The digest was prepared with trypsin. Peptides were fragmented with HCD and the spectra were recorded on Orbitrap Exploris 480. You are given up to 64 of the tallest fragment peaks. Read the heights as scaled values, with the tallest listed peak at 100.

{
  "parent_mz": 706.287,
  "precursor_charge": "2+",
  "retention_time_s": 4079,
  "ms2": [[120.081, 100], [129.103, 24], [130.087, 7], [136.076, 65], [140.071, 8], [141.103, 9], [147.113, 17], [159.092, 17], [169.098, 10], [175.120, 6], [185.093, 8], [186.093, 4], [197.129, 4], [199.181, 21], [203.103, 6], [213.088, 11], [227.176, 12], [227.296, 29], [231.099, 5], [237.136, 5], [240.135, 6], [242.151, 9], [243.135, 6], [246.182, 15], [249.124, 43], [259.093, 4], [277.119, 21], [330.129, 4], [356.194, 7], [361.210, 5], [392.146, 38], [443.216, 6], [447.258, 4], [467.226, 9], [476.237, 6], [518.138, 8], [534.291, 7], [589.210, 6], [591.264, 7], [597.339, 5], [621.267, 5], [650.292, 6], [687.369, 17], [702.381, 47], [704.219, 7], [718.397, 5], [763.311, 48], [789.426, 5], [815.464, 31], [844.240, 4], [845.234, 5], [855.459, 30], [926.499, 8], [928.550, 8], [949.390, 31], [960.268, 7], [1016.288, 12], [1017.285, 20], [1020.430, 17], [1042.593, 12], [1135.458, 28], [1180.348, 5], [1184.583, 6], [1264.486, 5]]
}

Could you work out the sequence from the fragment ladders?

Precursor m/z 706.287 at 2+ works out to 1410.559 Da neutral mass.

Reading the y ions from the C-terminus, with water plus a proton (19.018) as the start:
y1 147.113: +128.095 = K
y2 246.182: +99.069 = V
y3 361.210: +115.028 = D
y4 476.237: +115.027 = D
y5 591.264: +115.027 = D
y7 763.311: +172.047 = possibly D + G
y8 949.390: +186.079 = W
y9 1020.430: +71.040 = A
y10 1135.458: +115.028 = D
Final y -> MH+: 276.11 = possibly E + F

b ions: N-terminus first, starting mass one proton (1.007):
b2 277.119: +276.112 = possibly E + F
b3 392.146: +115.027 = D

From these steps alone: [gap 276.112]DAW[gap 172.047]DDDVK.

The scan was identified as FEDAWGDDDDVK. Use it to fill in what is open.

FE accounts for the 276.112 gap (calc. 276.111).
GD accounts for the 172.047 gap (calc. 172.048).
Total: 1410.558 Da calculated, 1410.559 Da from the precursor.

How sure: 99%
Fragment matches: 147.11 [y1] | 246.18 [y2] | 361.21 [y3] | 476.24 [y4] | 591.26 [y5] | 763.31 [y7] | 949.39 [y8] | 1020.43 [y9] | 1135.46 [y10] | 277.12 [b2] | 392.15 [b3] | 129.10 [y1-H2O] | 130.09 [y1-NH3] | 249.12 [a2] | 330.13 [internal DDV] | 120.08 [Imm-F] | 159.09 [Imm-W]